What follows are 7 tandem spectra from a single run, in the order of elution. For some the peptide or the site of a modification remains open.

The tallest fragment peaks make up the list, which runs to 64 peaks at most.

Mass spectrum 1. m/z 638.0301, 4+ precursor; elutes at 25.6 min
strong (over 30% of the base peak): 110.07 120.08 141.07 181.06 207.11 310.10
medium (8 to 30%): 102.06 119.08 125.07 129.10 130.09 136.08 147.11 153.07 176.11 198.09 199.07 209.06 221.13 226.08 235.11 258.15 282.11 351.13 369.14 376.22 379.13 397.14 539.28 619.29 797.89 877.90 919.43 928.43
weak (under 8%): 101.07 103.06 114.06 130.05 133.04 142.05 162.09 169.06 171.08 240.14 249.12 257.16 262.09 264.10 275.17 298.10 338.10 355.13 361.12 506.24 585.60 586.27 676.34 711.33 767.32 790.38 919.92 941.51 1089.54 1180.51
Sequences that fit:
1) TSQGQNLNSSSDDNC(cam)TM(ox)DFRQK | 15%
2) QEPSRQLC(cam)SPHC(cam)AHEESETQ(-nh3)R | 10%
3) Q(-nh3)EPSRQLC(cam)SPHC(cam)AHEESETQR | 5%
4) QEPSRQ(-nh3)LC(cam)SPHC(cam)AHEESETQR | 5%
5) none of these | 65%
Fragment ions under the best match: 101.07 Q immonium, 120.08 F immonium, 129.10 y1-H2O, 130.09 y1-NH3, 133.04 C(cam) immonium, 147.11 y1, 171.08 b2-H2O, 257.16 y2-H2O, 258.15 y2-NH3, 275.17 y2, 676.34 y5-NH3

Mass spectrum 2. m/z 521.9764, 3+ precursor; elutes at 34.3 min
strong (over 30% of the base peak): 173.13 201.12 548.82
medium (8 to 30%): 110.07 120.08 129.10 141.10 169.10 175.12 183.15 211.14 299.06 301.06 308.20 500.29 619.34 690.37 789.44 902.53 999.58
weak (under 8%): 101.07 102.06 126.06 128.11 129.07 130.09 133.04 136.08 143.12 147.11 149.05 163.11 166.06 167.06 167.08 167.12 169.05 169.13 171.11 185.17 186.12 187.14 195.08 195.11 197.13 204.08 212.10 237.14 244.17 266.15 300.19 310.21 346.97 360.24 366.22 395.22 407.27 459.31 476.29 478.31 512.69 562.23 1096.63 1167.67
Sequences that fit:
1) SIVPAPPLVAC(cam)VK(cam)R | 90%
Chemical formula: C70H122N20O18S
Mass error: +6.8 ppm
Share of listed intensity explained: 75%
Fragment ions: 133.04 C(cam) immonium, 141.10 internal-PA-CO, 143.12 internal-VA-CO, 167.12 internal-PP-CO, 169.10 internal-PA, 169.13 internal-VP-CO, 171.11 internal-VA, 173.13 a2, 175.12 y1, 183.15 internal-PL-CO, 195.11 internal-PP, 197.13 internal-VP, 201.12 b2, 211.14 internal-PL, 266.15 internal-PAP, 300.19 b3, 308.20 internal-PPL, 310.21 internal-IVP, 360.24 y2, 395.22 y6 2+, 407.27 internal-PPLV, 459.31 y3, 476.29 internal-PAPPL, 478.31 internal-PPLVA, 500.29 y8 2+, 548.82 y9 2+, 619.34 y4, 690.37 y5, 789.44 y6, 902.53 y7, 999.58 y8, 1096.63 y9, 1167.67 y10

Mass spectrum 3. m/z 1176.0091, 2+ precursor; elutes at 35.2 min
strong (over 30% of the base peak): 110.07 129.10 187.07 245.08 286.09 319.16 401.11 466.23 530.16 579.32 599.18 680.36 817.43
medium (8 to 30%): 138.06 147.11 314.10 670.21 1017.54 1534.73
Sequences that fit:
1) C(pyrocam)AADESAENC(cam)DKSLHTLFGDK | 70%
2) none of these | 30%
Fragment ions: 110.07 H immonium, 129.10 y1-H2O, 147.11 y1, 187.07 internal-AD, 245.08 internal-DE, 286.09 b3, 319.16 y3, 401.11 b4, 466.23 y4, 530.16 b5, 579.32 y5, 599.18 b6-H2O, 670.21 b7-H2O, 680.36 y6, 817.43 y7, 1017.54 y9, 1534.73 y13

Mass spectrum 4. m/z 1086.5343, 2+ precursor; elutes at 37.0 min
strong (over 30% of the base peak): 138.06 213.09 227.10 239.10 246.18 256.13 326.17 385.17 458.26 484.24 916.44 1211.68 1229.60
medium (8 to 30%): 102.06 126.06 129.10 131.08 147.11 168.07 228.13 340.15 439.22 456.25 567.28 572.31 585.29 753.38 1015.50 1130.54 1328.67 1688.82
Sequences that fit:
1) (cam)-TPEVTC(cam)VVVDVSQENPDVK | 70%
2) none of these | 30%
Fragment ions: 102.06 E immonium, 129.10 y1-H2O, 131.08 a1, 147.11 y1, 213.09 internal-PD, 227.10 internal-PE, 228.13 a2, 246.18 y2, 256.13 b2, 326.17 internal-PEV, 385.17 b3, 456.25 a4, 458.26 y4, 484.24 b4, 567.28 b5-H2O, 572.31 y5, 585.29 b5, 916.44 y8, 1015.50 y9, 1130.54 y10, 1229.60 y11, 1328.67 y12, 1688.82 y15

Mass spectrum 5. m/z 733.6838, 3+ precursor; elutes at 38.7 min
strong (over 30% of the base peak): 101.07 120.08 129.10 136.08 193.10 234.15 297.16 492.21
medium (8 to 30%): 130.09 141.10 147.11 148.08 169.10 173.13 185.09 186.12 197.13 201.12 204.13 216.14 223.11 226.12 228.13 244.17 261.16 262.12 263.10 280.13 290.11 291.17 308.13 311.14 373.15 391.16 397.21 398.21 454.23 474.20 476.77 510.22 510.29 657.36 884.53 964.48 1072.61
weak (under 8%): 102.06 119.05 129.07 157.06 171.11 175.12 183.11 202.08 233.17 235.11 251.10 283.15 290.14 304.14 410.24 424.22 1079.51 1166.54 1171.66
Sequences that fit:
1) (cam)-YSTTPAQLNSDGSYFLYSK | 75%
2) none of these | 25%
Fragment ions: 101.07 Q immonium, 120.08 F immonium, 129.10 y1-H2O, 130.09 y1-NH3, 136.08 Y immonium, 141.10 internal-PA-CO, 147.11 y1, 169.10 internal-PA, 193.10 a1, 202.08 internal-NS, 216.14 y2-H2O, 223.11 internal-SY-CO, 228.13 internal-LN, 233.17 internal-FL-CO, 234.15 y2, 251.10 internal-SY, 261.16 internal-FL, 280.13 a2, 283.15 internal-YF-CO, 290.11 b2-H2O, 297.16 internal-PAQ, 308.13 b2, 311.14 internal-YF, 391.16 b3-H2O, 397.21 y3, 398.21 internal-TPAQ, 410.24 internal-PAQL, 424.22 internal-YFL, 454.23 y7 2+, 492.21 b4-H2O, 510.22 b4, 510.29 y4, 657.36 y5, 964.48 y8, 1079.51 y9, 1166.54 y10

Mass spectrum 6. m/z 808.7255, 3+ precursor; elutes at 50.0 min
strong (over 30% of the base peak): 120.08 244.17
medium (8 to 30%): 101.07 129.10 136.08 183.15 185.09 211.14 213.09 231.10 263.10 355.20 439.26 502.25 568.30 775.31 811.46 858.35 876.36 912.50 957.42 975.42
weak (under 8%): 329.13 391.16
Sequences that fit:
1) DPPAC(cam)YATVFDQFTPLVEEPK | 90%
Chemical formula: C111H162N24O35S
Mass error: +7.9 ppm
Share of listed intensity explained: 97%
Protein match: Albumin (ALB, A0A3Q2I2E9)
Location: 425-445
Fragment ions: 101.07 Q immonium, 120.08 F immonium, 129.10 y1-H2O, 136.08 Y immonium, 183.15 internal-PL-CO, 185.09 a2, 211.14 internal-PL, 213.09 b2, 244.17 y2, 263.10 internal-FD, 329.13 internal-PAC(cam), 355.20 y3-H2O, 391.16 internal-FDQ, 439.26 internal-PLVE, 502.25 y4, 568.30 internal-PLVEE, 775.31 b7, 811.46 y7, 858.35 b8-H2O, 876.36 b8, 912.50 y8, 957.42 b9-H2O, 975.42 b9

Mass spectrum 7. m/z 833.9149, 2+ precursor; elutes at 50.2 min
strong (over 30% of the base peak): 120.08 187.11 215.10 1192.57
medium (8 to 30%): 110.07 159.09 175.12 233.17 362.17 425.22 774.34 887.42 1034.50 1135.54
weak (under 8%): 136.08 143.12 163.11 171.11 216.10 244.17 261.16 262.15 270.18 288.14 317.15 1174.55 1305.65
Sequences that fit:
1) DVFLGTFLYE(cam)YSR | 75%
2) none of these | 25%
Fragment ions: 120.08 F immonium, 136.08 Y immonium, 143.12 internal-LG-CO, 171.11 internal-LG, 175.12 y1, 187.11 a2, 215.10 b2, 233.17 internal-FL-CO, 261.16 internal-FL, 262.15 y2, 362.17 b3, 425.22 y3, 774.34 y5, 887.42 y6, 1034.50 y7, 1135.54 y8, 1174.55 y9-H2O, 1192.57 y9, 1305.65 y10

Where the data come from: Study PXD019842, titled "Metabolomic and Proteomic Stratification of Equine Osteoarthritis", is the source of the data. The sample is from Equus caballus. Enzyme: trypsin. Spectra were acquired on Q Exactive.